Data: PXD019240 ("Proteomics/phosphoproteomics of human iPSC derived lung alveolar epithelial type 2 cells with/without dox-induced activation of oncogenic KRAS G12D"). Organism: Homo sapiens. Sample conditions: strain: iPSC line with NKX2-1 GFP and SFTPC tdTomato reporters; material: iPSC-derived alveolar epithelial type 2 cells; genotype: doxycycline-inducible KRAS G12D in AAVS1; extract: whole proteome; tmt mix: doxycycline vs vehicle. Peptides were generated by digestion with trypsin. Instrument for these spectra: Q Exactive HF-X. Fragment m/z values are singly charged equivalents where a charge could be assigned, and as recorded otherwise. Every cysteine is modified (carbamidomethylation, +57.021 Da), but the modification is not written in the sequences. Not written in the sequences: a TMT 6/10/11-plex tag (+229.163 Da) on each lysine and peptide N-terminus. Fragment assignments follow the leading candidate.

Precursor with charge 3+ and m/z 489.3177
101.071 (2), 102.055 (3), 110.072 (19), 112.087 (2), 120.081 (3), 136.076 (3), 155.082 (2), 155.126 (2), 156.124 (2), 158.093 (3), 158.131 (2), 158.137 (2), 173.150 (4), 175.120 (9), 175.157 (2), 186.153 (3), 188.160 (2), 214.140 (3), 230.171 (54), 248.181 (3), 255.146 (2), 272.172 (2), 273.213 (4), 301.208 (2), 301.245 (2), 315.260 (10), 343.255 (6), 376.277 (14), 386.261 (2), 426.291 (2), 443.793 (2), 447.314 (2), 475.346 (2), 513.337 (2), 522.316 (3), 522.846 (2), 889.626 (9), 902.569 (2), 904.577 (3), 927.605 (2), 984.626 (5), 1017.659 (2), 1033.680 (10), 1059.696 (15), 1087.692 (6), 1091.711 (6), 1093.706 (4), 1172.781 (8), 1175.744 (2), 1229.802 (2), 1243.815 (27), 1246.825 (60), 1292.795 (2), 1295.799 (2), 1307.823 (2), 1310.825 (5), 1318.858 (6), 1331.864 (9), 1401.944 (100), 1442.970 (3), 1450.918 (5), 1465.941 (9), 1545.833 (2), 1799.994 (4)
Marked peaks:
y(1) +K: 376.277
y(2) +V: 475.346
y(4) +GK: 889.626
b(1) +L: 343.255
y(6)-CH4SO: 1059.696
b(2)-CH4SO: 426.291
b(5)-CH4SO: 927.605
a(1): 315.260
precursor: 1465.941
cleaved tag: 230.171
Proposed peptides: {"LM[Oxidation]SGKVK": "fairly confident"}
Elemental formula: C57[13C]12H123N12[15N]3O16S; Calculated monoisotopic mass: 1464.9307 Da; Mass error: +0.4 ppm; Bonds covered: 4 of 6; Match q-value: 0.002